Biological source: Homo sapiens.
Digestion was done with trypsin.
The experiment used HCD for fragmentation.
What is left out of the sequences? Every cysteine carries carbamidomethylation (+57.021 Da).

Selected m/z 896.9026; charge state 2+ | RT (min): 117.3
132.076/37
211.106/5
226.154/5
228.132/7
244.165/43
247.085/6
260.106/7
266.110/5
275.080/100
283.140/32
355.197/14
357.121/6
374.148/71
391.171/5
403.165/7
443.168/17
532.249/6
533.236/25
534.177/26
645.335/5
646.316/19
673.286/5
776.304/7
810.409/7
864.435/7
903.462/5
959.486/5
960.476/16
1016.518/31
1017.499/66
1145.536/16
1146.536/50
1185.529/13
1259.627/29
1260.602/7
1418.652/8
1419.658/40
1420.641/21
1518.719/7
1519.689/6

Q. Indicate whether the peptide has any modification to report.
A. Yes - deamidation on Q14.

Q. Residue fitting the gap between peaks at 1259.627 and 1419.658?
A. Gap 160.031: cysteine (C) with carbamidomethylation, residue mass 160.031.

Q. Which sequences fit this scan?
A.
* NCVCLEGGSGIICQ[Deamidated]PK	near certain

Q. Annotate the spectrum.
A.
m/z 226.154: y2-H2O
m/z 244.165: y2
m/z 247.085: a2
m/z 260.106: int(CV)
m/z 275.080: b2
m/z 355.197: y3-H2O
m/z 357.121: b3-NH3
m/z 374.148: b3
m/z 403.165: int(CLE)
m/z 533.236: y4
m/z 534.177: b4
m/z 646.316: y5
m/z 776.304: b6
m/z 903.462: y8
m/z 960.476: y9
m/z 1017.499: y10
m/z 1146.536: y11
m/z 1259.627: y12
m/z 1419.658: y13
m/z 1518.719: y14

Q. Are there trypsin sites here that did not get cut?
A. Zero.

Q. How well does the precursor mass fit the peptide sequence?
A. Calc. m/z 896.9050, error -2.6 ppm.